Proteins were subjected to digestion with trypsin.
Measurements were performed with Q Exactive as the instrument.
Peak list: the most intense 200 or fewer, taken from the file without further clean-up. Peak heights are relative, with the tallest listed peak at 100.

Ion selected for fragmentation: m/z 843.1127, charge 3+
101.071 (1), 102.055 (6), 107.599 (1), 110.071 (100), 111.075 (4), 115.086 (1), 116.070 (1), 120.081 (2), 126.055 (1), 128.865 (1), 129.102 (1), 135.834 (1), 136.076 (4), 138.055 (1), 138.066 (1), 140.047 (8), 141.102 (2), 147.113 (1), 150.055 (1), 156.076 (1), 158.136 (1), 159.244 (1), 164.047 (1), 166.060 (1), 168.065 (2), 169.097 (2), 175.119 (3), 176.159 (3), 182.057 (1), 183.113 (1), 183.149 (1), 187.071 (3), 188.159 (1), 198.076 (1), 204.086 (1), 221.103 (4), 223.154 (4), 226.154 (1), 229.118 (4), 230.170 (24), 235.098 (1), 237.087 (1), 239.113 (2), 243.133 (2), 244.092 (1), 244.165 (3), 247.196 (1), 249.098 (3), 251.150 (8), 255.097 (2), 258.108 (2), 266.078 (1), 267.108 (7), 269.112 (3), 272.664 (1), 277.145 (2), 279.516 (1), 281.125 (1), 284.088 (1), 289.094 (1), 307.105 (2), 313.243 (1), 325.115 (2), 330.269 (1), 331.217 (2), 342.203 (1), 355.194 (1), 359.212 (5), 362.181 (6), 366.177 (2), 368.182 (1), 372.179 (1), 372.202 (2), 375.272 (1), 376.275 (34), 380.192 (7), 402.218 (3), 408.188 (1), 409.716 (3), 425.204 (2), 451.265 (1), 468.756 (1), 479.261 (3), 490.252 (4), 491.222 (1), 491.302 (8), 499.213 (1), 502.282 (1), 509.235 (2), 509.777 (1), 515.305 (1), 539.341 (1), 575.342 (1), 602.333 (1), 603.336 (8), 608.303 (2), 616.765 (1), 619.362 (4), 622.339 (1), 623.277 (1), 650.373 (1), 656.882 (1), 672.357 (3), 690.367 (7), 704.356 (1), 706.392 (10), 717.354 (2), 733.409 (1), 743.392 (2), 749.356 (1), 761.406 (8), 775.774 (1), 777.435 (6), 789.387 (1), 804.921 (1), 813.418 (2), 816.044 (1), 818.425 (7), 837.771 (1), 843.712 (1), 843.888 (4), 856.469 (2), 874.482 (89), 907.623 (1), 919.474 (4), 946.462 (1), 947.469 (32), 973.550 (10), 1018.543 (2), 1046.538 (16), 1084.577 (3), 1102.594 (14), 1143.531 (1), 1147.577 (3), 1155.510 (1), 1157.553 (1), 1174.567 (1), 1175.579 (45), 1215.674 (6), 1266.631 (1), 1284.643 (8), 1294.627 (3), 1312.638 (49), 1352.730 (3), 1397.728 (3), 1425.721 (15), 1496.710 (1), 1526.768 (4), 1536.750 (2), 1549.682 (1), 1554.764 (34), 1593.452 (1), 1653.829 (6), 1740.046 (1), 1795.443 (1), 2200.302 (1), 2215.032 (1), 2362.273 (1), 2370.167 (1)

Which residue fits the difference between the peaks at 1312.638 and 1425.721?
The residue matching the gap of 113.083 is leucine or isoleucine (L/I), residue mass 113.084.

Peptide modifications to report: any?
Yes, the peptide is modified: a TMT 6/10/11-plex tag on the N-terminus and a TMT 6/10/11-plex tag on K19.

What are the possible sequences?
(tmt)-EMLSAGEVEHLEVPASQDK(tmt) [0.99]

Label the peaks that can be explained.
110.071 (H immonium), 874.482 (y6), 1312.638 (b10), 1175.579 (b9), 376.275 (y1), 1554.764 (b12), 947.469 (b7), 230.170 (cleaved tag), 1046.538 (b8), 1425.721 (b11), 1102.594 (y8), 706.392 (y4), 973.550 (y7), 491.302 (y2), 1284.643 (a10), 761.406 (b5), 251.150 (int. HL), 603.336 (b3), 690.367 (b4), 818.425 (b6), 267.108 (int. EH), 380.192 (int. EHL), 1215.674 (y9), 102.055 (E immonium), 777.435 (y5), 362.181 (int. EHL-H2O), 1653.829 (b13), 359.212 (b1), 111.075 (H immonium isotope), 223.154 (int. HL-CO), 619.362 (y3), 229.118 (int. EV), 490.252 (b2), 1526.768 (a12), 919.474 (y15^2), 187.071 (int. GE), 479.261 (int. VEHL), 249.098 (int. EH-H2O), 1147.577 (a9), 672.357 (b4-H2O), 1294.627 (b10-H2O), 1084.577 (y8-H2O), 1397.728 (a11), 1352.730 (y10), 509.235 (int. EHLE), 856.469 (y6-H2O), 366.177 (int. VEH), 169.097 (int. PA), 239.113 (int. EH-CO), 1536.750 (b12-H2O), 743.392 (b5-H2O), 243.133 (int. LE), 141.102 (int. PA-CO), 331.217 (a1), 1018.543 (a8), 258.108 (int. AGE), 499.213 (int. PASQD), 355.194 (int. VPAS), 602.333 (y3-NH3), 101.071 (Q immonium), 733.409 (a5), 704.356 (b11-H2O^2), 575.342 (a3), 342.203 (int. LEV), 244.092 (int. QD)

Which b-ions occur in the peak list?
b1, b2, b3, b4, b5, b6, b7, b8, b9, b10, b11, b12 and b13.

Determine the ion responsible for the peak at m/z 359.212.
The peak at m/z 359.212 belongs to b1, i.e. the first residue (E), charge 1+.